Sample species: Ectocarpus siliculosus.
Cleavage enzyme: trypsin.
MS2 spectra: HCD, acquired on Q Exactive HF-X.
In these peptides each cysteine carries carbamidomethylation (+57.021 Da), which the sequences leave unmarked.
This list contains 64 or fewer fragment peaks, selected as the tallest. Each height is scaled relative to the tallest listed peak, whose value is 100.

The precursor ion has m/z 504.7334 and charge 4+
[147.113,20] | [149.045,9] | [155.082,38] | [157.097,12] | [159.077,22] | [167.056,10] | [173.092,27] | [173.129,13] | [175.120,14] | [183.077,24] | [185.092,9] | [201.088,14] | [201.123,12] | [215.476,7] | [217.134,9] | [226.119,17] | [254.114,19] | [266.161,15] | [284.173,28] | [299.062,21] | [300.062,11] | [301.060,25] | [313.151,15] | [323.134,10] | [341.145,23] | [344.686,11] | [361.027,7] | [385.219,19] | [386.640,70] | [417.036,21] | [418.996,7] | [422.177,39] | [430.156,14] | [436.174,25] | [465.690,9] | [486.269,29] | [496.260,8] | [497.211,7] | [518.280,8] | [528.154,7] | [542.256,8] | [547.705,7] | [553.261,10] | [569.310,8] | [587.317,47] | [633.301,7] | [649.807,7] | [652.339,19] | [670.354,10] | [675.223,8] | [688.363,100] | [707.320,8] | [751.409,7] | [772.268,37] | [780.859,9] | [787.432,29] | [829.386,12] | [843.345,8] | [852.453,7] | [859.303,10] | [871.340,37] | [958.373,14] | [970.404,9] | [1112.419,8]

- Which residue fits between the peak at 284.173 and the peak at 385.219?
  Delta = 101.046; match: threonine (T) (residue mass 101.048).

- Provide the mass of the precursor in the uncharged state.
  (m/z − 1.00728) × 4 = 2014.904 Da.

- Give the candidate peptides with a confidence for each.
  {"EAASPFDHCDVVTTTTHK": 0.99}

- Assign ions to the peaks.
  147.113 → y1
157.097 → int. SP-CO
159.077 → int. AS
173.092 → a2
173.129 → int. VT-CO
183.077 → b2-H2O
185.092 → int. SP
201.088 → b2
201.123 → int. VT
254.114 → b3-H2O
266.161 → y2-H2O
284.173 → y2
341.145 → b4-H2O
344.686 → y6^2
385.219 → y3
486.269 → y4
497.211 → int. PFDH
528.154 → int. DHCD
553.261 → y14^3
569.310 → y5-H2O
587.317 → y5
649.807 → y11^2
670.354 → y6-H2O
688.363 → y6
707.320 → y12^2
772.268 → int. PFDHCD
780.859 → y13^2
787.432 → y7
829.386 → y14^2
1112.419 → b10-H2O